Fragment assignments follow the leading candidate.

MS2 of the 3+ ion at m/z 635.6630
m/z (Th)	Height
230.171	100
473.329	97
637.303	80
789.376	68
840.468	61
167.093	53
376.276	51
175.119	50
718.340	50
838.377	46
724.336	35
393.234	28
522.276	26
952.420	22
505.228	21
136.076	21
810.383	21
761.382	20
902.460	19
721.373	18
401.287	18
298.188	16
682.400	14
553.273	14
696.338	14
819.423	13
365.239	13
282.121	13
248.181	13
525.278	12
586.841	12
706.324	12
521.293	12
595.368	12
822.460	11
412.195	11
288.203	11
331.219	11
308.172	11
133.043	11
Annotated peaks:
175.12  y1
288.20  y2
401.29  y3
595.37  y4
298.19  y4^2
682.40  y5
840.47  y7
393.23  b1
522.28  b2
637.30  b3
724.34  b4
838.38  b5
952.42  b6
822.46  y7-18
706.32  b4-18
365.24  a1
696.34  a4
810.38  a5
282.12  SH[+57.0215] internal
308.17  H[+57.0215]L internal
136.08  imm. Y
230.17  tag ion
Top hit: [+229.1629]-YEDSNNLGTSH[+57.0215]LLR (prob. 0.90)
PTMs: a TMT 6/10/11-plex tag on the N-terminus and carbamidomethylation on H11 | Chemical formula: C78[13C]4H130N23[15N]O28 | Monoisotopic mass: 1903.9591 Da | Mass error: +4.2 ppm | Backbone bonds with an ion: 12 of 13 | Source protein: Cytochrome b-c1 complex subunit 2, mitochondrial (Uqcrc2, Q9DB77) | Taxon: Mus musculus | Order not fixed by the main ion series: G8-T9

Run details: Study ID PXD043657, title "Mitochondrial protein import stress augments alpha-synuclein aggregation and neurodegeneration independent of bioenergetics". Biological source: Mus musculus. Mouse model of Parkinson disease expressing A53T alpha-synuclein was compared with the same model carrying a mild mitochondrial protein import clogger (Ant1 mutant). Detergent-insoluble fractions of spinal cord were analysed by TMT proteomics to find co-aggregating mitochondrial proteins. Sample conditions: material: spinal cord, Triton X-100 insoluble fraction; extract: 0.5% Triton X-100 insoluble fraction. Proteins were digested with trypsin. The peptides were measured on Orbitrap Fusion Lumos.